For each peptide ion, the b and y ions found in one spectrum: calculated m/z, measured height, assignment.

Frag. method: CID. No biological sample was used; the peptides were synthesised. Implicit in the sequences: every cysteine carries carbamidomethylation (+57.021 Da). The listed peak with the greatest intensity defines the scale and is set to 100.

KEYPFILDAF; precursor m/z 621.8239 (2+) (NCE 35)
237.123 16 y2
258.145 3 b2
352.150 19 y3
421.208 50 b3
446.252 6 b7++
465.234 47 y4
503.766 20 b8++
518.261 4 b4
539.284 100 b9++
578.318 15 y5
665.329 19 b5
725.387 3 y6
778.413 93 b6
822.440 44 y7
891.497 67 b7
985.503 6 y8
1006.524 31 b8
1077.562 48 b9

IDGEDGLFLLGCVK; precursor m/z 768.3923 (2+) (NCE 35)
229.118 1 b2
246.181 3 y2
286.140 3 b3
406.212 13 y3
415.182 6 b4
463.233 83 y4
530.209 14 b5
576.317 55 y5
587.231 11 b6
625.826 2 y11++
654.337 15 y12++
689.401 56 y6
700.315 23 b7
711.850 9 y13++
836.470 100 y7
847.383 21 b8
949.554 12 y8
960.467 30 b9
1006.575 45 y9
1073.551 36 b10
1121.602 36 y10
1130.573 9 b11
1250.645 3 y11
1290.604 5 b12
1307.666 16 y12
1389.672 10 b13
1422.693 4 y13

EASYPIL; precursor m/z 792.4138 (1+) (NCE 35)
342.239 100 y3
451.182 4 b4
505.302 16 y4
548.235 5 b5
592.334 11 y5
661.319 26 b6

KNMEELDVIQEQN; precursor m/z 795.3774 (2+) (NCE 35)
243.145 3 b2
261.119 4 y2
373.181 3 b6++
390.162 6 y3
503.228 5 b4
518.221 31 y4
600.800 3 b10++
631.305 42 y5
632.271 17 b5
665.321 10 b11++
729.351 32 b12++
730.373 14 y6
745.355 31 b6
845.400 13 y7
860.382 19 b7
958.484 11 y8
959.450 71 b8
1072.534 100 b9
1087.527 6 y9
1200.593 36 b10
1216.569 3 y10
1329.635 17 b11
1347.610 2 y11

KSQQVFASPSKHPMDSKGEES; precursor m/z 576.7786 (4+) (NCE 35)
216.134 2 b2
235.092 1 y2
286.164 2 b5++
344.193 4 b3
359.698 4 b6++
372.826 2 y10+++
395.216 4 b7++
421.157 2 y4
438.732 6 b8++
441.679 1 y8++
442.570 2 b12+++
444.535 1 y12+++
472.251 10 b4
474.921 3 b13+++
476.886 35 y13+++
487.259 2 b9++
490.205 56 y9++
505.896 28 y14+++
518.601 5 b14+++
529.575 7 y15+++
530.775 4 b10++
549.251 6 y5
556.944 8 b15+++
558.735 7 y10++
571.320 5 b5
585.954 2 b16+++
611.621 1 y17+++
622.782 2 y11++
636.284 10 y6
647.660 2 b18+++
654.307 67 y18+++
663.352 19 b12++
666.298 6 y12++
690.674 5 b19+++
696.993 4 y19+++
711.878 1 b13++
714.825 100 y13++
718.388 14 b6
726.004 23 y20+++
733.688 10 b20+++
751.310 24 y7
758.341 52 y14++
777.398 2 b14++
789.425 15 b7
793.859 55 y15++
834.912 1 b15++
867.394 25 y16++
876.457 7 b8
878.428 1 b16++
882.351 4 y8
916.928 3 y17++
979.404 9 y9
980.957 5 y18++
1116.463 4 y10
1188.637 1 b11

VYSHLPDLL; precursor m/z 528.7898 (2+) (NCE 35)
245.186 10 y2
263.139 10 b2
350.171 1 b3
397.724 1 y7++
406.701 7 b7++
457.266 25 y4
463.243 100 b8++
479.256 3 y8++
487.230 4 b4
570.350 4 y5
600.314 29 b5
697.367 4 b6
707.409 1 y6
794.441 42 y7
812.394 26 b7
925.478 69 b8
957.504 5 y8

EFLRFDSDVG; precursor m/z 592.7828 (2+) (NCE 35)
175.108 1 y2
377.167 2 y4
492.194 1 y5
505.733 12 b8++
528.261 4 y9++
546.303 40 b4
555.267 100 b9++
639.262 2 y6
693.372 2 b5
795.363 4 y7
808.399 4 b6
895.431 2 b7
908.447 2 y8
1010.458 20 b8

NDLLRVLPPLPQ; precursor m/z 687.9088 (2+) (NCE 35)
244.129 8 y2
357.213 1 y3
454.266 2 y4
551.319 94 y5
566.348 2 b10++
614.874 10 b11++
630.887 3 y11++
664.403 5 y6
711.415 2 b6
824.499 100 b7
919.572 2 y8
921.552 3 b8
1131.688 21 b10
1228.741 3 b11

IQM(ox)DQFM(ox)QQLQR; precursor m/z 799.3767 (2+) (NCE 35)
242.150 12 b2
303.178 35 y2
389.185 10 b3
416.262 54 y3
504.212 22 b4
544.320 53 y4
547.774 1 y8++
605.288 1 y9++
632.271 21 b5
672.379 62 y5
678.805 100 y10++
742.835 27 y11++
779.339 25 b6
819.414 65 y6
926.375 23 b7
966.483 69 y7
1054.433 28 b8
1094.541 43 y8
1182.492 38 b9
1209.568 48 y9
1295.576 30 b10
1356.604 46 y10
1423.634 32 b11

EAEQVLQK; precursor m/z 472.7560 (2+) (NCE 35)
147.113 48 y1
201.087 9 b2
244.166 1 y4++
275.171 63 y2
308.195 7 y5++
330.130 5 b3
372.716 43 y6++
388.255 100 y3
408.235 2 y7++
458.188 3 b4
487.324 92 y4
557.257 5 b5
615.382 33 y5
670.341 8 b6
744.425 25 y6
798.399 16 b7
815.462 3 y7

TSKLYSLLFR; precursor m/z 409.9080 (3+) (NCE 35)
175.119 12 y1
189.087 6 b2
218.139 18 y3++
274.681 18 y4++
317.182 6 b3
318.197 12 y5++
322.187 71 y2
340.684 12 b6++
397.226 53 b7++
435.271 100 y3
453.768 24 b8++
520.319 12 y8++
548.355 18 y4
563.835 6 y9++
635.388 6 y5
680.361 18 b6
793.445 18 b7